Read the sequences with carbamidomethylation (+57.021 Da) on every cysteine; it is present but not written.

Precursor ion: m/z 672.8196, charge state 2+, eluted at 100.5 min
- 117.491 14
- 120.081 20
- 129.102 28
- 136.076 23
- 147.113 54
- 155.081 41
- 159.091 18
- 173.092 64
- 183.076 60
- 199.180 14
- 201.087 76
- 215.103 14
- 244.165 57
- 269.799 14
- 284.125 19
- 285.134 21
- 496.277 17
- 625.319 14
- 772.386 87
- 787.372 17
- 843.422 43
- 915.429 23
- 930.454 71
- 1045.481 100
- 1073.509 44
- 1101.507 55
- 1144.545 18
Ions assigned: imm F at 120.081; y1-H2O at 129.102; imm Y at 136.076; y1 at 147.113; a2 at 173.092; b2-H2O at 183.076; b2 at 201.087; int VD at 215.103; y4 at 496.277; y5 at 625.319; y6 at 772.386; y7 at 843.422; y8 at 930.454; y9 at 1045.481; y10 at 1144.545
Assignment: EAVDSAFESYVK (very strong, 99%)
Elemental formula: C60H89N13O22 | Monoisotopic mass: 1343.6245 Da | Precursor mass error: +0.1 ppm | Backbone bonds with an ion: 8 of 11 | Residues whose order the peaks leave open: E1-A2, S9-V11

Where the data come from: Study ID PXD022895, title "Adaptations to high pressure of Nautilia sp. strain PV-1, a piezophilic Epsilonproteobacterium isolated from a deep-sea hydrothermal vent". The sample comes from Nautilia sp. PV-1. Protease used: trypsin. The mass spectrometer was Q Exactive HF.